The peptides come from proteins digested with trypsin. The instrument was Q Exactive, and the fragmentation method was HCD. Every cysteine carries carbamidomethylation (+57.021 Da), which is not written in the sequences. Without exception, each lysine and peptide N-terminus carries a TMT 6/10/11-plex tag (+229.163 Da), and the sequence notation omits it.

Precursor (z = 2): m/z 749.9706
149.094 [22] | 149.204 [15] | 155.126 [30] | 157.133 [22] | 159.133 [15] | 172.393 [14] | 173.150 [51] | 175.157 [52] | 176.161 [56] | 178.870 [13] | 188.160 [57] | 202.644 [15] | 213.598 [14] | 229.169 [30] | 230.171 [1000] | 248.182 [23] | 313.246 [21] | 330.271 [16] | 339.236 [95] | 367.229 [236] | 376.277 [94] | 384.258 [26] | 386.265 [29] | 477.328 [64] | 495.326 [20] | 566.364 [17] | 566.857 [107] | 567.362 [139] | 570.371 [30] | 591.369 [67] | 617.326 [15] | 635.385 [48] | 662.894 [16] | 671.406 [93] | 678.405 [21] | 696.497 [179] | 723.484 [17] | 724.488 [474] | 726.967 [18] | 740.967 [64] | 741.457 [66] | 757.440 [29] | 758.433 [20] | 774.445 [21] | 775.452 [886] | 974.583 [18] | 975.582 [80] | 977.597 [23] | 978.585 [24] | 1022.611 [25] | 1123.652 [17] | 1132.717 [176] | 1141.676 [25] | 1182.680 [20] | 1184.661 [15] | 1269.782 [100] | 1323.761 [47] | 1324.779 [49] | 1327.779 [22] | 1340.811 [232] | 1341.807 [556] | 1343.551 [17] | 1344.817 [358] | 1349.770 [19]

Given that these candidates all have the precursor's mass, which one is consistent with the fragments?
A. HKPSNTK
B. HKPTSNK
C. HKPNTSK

Answer A: HKPSNTK.

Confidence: 99%
Peak assignments:
whole tag	230.17
a1	339.24
b1	367.23
y1	376.28
y2	477.33
y6^2	566.86
y6^2 iso1	567.36
y3	591.37
y4	678.41
a2	696.50
b2	724.49
precursor-18^2	740.97
precursor-17^2	741.46
y5-18	757.44
y5-17	758.43
y5	775.45
b5	1022.61
b6	1123.65
y6	1132.72